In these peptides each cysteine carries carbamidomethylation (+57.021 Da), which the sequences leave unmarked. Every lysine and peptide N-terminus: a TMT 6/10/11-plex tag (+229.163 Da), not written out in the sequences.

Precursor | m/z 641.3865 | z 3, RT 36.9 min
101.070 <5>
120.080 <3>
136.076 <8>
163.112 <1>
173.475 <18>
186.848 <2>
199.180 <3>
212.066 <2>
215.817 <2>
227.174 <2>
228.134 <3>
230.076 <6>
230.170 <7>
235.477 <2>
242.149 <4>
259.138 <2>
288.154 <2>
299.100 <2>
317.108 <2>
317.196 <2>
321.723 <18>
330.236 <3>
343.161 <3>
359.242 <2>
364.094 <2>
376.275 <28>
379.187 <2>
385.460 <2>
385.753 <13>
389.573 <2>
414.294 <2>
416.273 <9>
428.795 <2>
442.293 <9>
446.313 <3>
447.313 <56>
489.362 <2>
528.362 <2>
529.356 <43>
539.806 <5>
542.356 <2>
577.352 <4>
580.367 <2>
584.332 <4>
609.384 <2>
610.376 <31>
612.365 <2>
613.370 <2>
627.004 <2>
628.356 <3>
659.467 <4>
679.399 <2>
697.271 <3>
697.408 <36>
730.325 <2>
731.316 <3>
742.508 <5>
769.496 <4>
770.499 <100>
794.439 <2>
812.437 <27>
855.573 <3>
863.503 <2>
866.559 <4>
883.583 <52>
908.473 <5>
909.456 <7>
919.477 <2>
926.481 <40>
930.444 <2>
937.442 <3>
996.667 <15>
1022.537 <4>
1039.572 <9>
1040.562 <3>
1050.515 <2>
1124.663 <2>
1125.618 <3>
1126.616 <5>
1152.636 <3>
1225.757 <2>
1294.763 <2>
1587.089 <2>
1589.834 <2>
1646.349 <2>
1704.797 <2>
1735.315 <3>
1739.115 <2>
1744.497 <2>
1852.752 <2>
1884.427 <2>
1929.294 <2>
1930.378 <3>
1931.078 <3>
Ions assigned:
y1	376.275
y2	447.313
y3	610.376
y4	697.408
y5	812.437
y6	926.481
y7	1039.572
y8	1152.636
b2	416.273
b3	529.356
b5	770.499
b6	883.583
b7	996.667
y4-18	679.399
y6-18	908.473
y6-17	909.456
y7-17	1022.537
b6-17	866.559
b10-18	1294.763
a5	742.508
internal LL-28	199.180
internal LL	227.174
internal LN	228.134
internal ND	230.076
internal LQ	242.149
internal NDS-18	299.100
internal NDS	317.108
internal LND	343.161
immonium Q	101.070
immonium Y	136.076
tag ion	230.170
Likeliest peptide: SVLLQLLNDSYAK (confidence 99%)
Modifications: only the fixed ones; Theoretical neutral mass: 1921.1290 Da; Mass error: +4.5 ppm; Intensity explained: 73%; Cleavages seen: 10 of 12; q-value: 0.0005; Organism: Chlamydomonas reinhardtii; Observed mass: 1921.138 Da

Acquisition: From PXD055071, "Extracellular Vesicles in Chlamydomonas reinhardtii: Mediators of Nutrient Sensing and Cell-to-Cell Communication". The origin of the sample is Chlamydomonas reinhardtii. Sample conditions: material: extracellular vesicles from culture medium. The sample was digested using trypsin. Mass spectrometer Orbitrap Fusion, fragmentation HCD.